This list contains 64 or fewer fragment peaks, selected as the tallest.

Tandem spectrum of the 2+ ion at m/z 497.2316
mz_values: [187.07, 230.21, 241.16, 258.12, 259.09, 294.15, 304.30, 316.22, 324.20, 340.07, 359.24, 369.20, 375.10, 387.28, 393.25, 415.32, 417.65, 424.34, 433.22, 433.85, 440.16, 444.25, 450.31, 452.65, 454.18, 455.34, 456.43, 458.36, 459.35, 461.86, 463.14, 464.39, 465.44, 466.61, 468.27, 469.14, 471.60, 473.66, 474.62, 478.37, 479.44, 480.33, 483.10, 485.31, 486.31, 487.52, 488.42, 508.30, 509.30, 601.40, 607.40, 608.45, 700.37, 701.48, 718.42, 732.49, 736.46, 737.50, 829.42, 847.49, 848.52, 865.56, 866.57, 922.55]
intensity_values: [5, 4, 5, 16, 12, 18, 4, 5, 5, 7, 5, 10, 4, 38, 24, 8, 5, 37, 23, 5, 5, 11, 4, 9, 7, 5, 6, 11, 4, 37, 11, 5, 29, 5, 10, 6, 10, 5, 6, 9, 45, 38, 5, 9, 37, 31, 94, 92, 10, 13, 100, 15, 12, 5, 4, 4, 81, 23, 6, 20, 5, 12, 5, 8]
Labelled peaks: y2 at 294.15, y3 at 393.25, y4 at 508.30, y5 at 607.40, y5(2+) at 304.30, y6 at 736.46, y7 at 865.56, y7(2+) at 433.22, y8 at 922.55, y8(2+) at 461.86, b3 at 258.12, b4 at 387.28, b5 at 486.31, b6 at 601.40, b7 at 700.37, b8 at 847.49, y6-H2O at 718.42, b4-H2O at 369.20, b5-H2O at 468.27, b8-H2O at 829.42, a3 at 230.21, a4 at 359.24, a5 at 458.36, prec-H2O(2+) at 488.42, y4 isotope at 509.30, y5 isotope at 608.45, b7 isotope at 701.48, y6 isotope at 737.50, y7 isotope at 866.57
Peptide: AGEEVDVM[+15.9949]K (prob. 0.99)
Intensity explained: 66%; Bonds covered: 8 of 8; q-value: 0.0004; Protein match: Ion-translocating oxidoreductase complex subunit D (rnfD, A0A1M6EH99); Protein positions: 158-166; Precursor neutral mass: 992.449 Da

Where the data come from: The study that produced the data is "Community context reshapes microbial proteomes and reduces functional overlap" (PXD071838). Proteolysis was carried out with trypsin. Fragmentation mode: CID. Fragment tolerance: 0.5 m/z.